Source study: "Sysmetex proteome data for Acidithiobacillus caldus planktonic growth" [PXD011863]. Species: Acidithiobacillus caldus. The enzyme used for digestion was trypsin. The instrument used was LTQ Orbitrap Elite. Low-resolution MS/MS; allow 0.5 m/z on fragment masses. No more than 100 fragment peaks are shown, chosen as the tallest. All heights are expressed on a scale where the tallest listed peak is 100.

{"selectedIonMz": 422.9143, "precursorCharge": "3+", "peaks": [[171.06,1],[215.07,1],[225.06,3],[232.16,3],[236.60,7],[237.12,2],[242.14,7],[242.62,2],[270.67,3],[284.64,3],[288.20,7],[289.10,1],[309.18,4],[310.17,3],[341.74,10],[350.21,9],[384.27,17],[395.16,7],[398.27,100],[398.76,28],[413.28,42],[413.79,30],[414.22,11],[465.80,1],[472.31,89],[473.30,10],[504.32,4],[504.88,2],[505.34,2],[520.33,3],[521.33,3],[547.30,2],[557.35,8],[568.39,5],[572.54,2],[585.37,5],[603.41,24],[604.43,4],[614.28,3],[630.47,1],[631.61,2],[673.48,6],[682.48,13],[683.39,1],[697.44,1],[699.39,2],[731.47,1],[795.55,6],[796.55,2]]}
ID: ARIAGVNIPNNK
Chance of being right: 90%
Competing matches: none
PTMs: none | Chemical formula: C54H95N19O16 | Share of listed intensity explained: 54% | Bond coverage: 4 of 11 | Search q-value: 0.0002 | Source protein: Small ribosomal subunit protein uS13 (rpsM, A0A1E7YU52) | Residues: 2-13 | Species: Acidithiobacillus caldus | Order not fixed by the main ion series: A1-R2, I3-V6, P9-K12
Interpreted peaks: 284.64: b6++ | 341.74: b7++ | 350.21: y6++ | 384.27: a4+ | 398.27: b8++ | 472.31: y4+ | 473.30: y4+ M+1 | 520.33: y10++ | 585.37: y5+ | 682.48: b7+ | 683.39: b7+ M+1 | 699.39: y6+ | 795.55: b8+ | 796.55: b8+ M+1